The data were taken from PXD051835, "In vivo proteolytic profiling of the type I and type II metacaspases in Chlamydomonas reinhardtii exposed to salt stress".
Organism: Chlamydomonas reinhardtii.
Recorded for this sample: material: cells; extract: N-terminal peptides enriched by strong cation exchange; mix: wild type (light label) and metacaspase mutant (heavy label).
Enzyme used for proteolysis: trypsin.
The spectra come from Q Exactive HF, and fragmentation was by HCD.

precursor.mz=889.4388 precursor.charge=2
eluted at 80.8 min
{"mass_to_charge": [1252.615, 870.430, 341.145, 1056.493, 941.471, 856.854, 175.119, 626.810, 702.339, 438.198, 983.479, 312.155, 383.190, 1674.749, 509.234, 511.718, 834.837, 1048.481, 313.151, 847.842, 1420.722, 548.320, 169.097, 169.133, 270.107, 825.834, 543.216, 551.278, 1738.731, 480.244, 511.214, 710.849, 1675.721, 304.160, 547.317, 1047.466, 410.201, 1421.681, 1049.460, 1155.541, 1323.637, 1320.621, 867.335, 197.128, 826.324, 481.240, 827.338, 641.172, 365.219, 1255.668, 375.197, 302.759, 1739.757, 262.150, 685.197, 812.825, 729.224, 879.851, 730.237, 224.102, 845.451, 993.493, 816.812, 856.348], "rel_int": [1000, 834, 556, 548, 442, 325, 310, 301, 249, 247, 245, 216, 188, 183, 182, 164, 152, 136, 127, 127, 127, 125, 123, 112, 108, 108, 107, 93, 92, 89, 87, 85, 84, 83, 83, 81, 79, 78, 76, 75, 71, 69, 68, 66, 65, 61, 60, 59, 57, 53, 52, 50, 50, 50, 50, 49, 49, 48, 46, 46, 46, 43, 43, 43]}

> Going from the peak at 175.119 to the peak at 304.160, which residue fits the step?
Gap 129.041: glutamate (E), residue mass 129.043.

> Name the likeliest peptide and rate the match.
QSAAPAPVDAPAPTAEER
P(correct): 99%

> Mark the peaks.
* 169.097 = int AP
* 169.133 = int PV-CO
* 175.119 = y1
* 197.128 = int PV
* 270.107 = b3-NH3
* 304.160 = y2
* 312.155 = int PVD
* 341.145 = b4-NH3
* 365.219 = int PAPV
* 383.190 = int APVD
* 438.198 = b5-NH3
* 480.244 = int PAPVD
* 509.234 = b6-NH3
* 551.278 = int PAPVDA
* 626.810 = y12^2
* 702.339 = y6
* 710.849 = y14^2
* 870.430 = y8
* 941.471 = y9
* 1056.493 = y10
* 1252.615 = y12

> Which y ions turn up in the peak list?
y1, y2, y6, y8, y9, y10, y12 and y14.

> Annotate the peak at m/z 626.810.
The signal at m/z 626.810 corresponds to y12^2, namely the last 12 residues (PVDAPAPTAEER), charge 2+.

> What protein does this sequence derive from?
RNA-binding protein NOB1 (CHLRE_01g031750v5, A0A2K3E6R8), residues 10 to 27.